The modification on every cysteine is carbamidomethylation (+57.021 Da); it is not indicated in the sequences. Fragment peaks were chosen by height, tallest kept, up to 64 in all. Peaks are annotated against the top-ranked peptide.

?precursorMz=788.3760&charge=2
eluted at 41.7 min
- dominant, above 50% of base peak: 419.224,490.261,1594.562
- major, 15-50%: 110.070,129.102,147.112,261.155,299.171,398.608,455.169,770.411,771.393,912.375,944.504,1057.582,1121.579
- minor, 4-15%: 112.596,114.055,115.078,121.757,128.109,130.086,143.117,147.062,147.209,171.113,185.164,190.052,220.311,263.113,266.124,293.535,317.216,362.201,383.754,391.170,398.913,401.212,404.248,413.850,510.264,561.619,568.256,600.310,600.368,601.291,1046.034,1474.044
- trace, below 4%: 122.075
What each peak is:
| m/z | ion |
|---|---|
| 110.070 | H immonium |
| 129.102 | y1-H2O |
| 130.086 | y1-NH3 |
| 147.112 | y1 |
| 190.052 | b1 |
| 263.113 | b2-CH4SO |
| 317.216 | y3 |
| 391.170 | b3-CH4SO |
| 404.248 | y4 |
| 455.169 | b3 |
| 568.256 | b4 |
| 600.368 | y6-CH4SO |
| 912.375 | b7 |
| 944.504 | y9-CH4SO |
| 1057.582 | y10-CH4SO |
| 1121.579 | y10 |
Peptide candidates:
#1 (ac)-M(ox)HQLTDQM(ox)ISGLK [99%]
Monoisotopic mass: 1574.7433 Da; Error: -3.7 ppm; Protein match: Ethanolaminephosphotransferase 6 (A0A3Q0KIH8); Taxon: Schistosoma mansoni; Order taken from the database: H2-Q3, T5-Q7, M8-I9, G11-L12

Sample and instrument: The sample was prepared from Schistosoma mansoni. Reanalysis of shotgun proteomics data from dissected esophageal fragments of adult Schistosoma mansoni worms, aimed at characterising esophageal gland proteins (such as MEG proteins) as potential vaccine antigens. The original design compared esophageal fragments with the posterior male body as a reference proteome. Experimental condition: material: esophageal fragment of adult worm; time: adult, 45 days after mouse infection. Digestion of the proteins employed trypsin. Data acquired on Q Exactive HF.